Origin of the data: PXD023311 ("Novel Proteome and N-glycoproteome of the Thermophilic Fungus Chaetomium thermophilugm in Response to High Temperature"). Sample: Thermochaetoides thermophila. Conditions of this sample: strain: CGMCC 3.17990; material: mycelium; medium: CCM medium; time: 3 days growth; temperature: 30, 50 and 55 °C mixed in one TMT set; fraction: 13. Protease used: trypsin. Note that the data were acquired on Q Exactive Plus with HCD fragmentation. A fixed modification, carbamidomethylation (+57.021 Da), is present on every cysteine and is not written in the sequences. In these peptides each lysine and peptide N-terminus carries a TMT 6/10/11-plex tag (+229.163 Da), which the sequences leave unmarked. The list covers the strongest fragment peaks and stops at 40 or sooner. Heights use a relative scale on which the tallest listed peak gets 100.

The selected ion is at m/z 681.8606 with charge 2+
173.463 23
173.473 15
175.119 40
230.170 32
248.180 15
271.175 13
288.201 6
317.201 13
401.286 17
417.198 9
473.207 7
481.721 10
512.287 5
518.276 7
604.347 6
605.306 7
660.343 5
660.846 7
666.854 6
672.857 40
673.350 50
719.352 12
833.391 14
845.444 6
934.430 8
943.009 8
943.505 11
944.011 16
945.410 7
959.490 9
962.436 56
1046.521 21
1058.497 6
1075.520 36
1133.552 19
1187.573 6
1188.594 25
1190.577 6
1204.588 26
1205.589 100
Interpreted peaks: y1 175.119, y2 288.201, y3 401.286, y7 845.444, y8 959.490, y9 1046.521, b1 317.201, b3 518.276, b4 605.306, b5 719.352, b6 833.391, b7 962.436, b8 1075.520, b9 1188.594, y2-NH3 271.175, b7-NH3 945.410, b8-NH3 1058.497, precursor-H2O(2+) 672.857, precursor-NH3(2+) 673.350, whole tag 230.170
Rank 1: SSNSNNEILR - 99%
Calculated mass: 1361.7102 Da
Precursor error: -2.6 ppm
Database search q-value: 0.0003
Protein match: DNA/RNA-binding domain-containing protein (CTHT_0014880, G0S1U8)
Location: 16-25
Measured neutral mass: 1361.707 Da
Order not shown by the fragments: none